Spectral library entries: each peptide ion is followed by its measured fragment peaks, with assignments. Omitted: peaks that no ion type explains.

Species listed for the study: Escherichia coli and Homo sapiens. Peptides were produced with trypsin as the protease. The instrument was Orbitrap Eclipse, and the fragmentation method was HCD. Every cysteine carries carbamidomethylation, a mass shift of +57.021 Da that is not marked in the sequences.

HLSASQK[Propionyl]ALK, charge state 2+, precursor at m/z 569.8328
84.081 | 107 imm. K-NH3
86.096 | 55 imm. L/I
110.071 | 579 imm. H
129.102 | 248 y(1)-H2O
130.086 | 70 y(1)-NH3
147.113 | 144 y(1)
223.155 | 681 a(2)
251.150 | 737 b(2)
260.197 | 99 y(2)
331.234 | 70 y(3)
369.250 | 70 int. K[Propionyl]AL
404.719 | 128 b(7)(2+)
515.355 | 49 y(4)
560.826 | 160 prec-H2O(2+)
730.444 | 80 y(6)
801.481 | 92 y(7)
808.429 | 64 b(7)
879.466 | 119 b(8)
888.512 | 999 y(8)
1001.596 | 323 y(9)
Conf.: 0.90

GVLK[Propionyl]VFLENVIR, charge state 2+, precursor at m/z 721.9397
120.081 | 26 imm. F
129.102 | 66 a(2)
157.097 | 51 b(2)
175.119 | 96 y(1)
256.202 | 86 int. K[Propionyl]V-CO
270.181 | 85 b(3)
284.197 | 58 int. K[Propionyl]V
288.203 | 52 y(2)
298.213 | 214 int. LK[Propionyl]
387.272 | 26 y(3)
397.281 | 83 int. VLK[Propionyl]
426.308 | 19 a(4)
431.266 | 26 int. K[Propionyl]VF
454.303 | 175 b(4)
501.315 | 126 y(4)
525.377 | 36 a(5)
553.371 | 67 b(5)
587.354 | 42 y(9)(2+)
630.357 | 175 y(5)
643.896 | 39 y(10)(2+)
700.440 | 23 b(6)
743.441 | 236 y(6)
873.487 | 27 y(7)-NH3
890.509 | 999 y(7)
989.577 | 943 y(8)
1173.698 | 247 y(9)
1286.781 | 55 y(10)
Conf.: 0.90